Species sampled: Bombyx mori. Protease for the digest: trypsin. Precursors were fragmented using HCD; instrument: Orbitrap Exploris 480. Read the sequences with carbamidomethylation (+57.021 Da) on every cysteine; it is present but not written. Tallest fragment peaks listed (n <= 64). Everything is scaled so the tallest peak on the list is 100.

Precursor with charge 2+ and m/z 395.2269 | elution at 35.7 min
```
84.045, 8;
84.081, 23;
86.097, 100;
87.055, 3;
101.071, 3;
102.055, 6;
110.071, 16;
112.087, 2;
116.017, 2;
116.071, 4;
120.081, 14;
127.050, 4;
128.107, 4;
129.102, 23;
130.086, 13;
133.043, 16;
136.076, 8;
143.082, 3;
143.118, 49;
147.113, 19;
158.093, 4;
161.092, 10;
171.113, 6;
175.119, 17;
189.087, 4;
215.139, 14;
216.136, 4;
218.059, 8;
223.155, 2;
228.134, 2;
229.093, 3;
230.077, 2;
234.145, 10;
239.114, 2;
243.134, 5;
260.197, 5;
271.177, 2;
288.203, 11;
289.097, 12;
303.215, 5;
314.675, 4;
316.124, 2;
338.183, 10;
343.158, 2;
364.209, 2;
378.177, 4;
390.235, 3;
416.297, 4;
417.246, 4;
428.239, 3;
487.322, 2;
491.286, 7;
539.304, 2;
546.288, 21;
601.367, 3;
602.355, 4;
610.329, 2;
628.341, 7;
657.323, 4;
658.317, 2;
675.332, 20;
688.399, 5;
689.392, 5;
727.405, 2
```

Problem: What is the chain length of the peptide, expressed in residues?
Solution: Length: 7 residues.

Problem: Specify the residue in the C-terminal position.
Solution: That is lysine (K).

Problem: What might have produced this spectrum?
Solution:
* TSNNIIK - 98%

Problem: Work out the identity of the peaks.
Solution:
immonium K-17	84.08
immonium L/I	86.10
immonium N	87.06
y1-18	129.10
y1-17	130.09
y1	147.11
a2	161.09
b2	189.09
y2	260.20
SNN internal	316.12
y4	487.32
y5	601.37
y6	688.40
Probable co-eluting peptide: GLCGAVHTGVSK (3+), giving b2 171.11, y2 234.15, y4 390.24, y5 491.29, y6 628.34, y7 727.41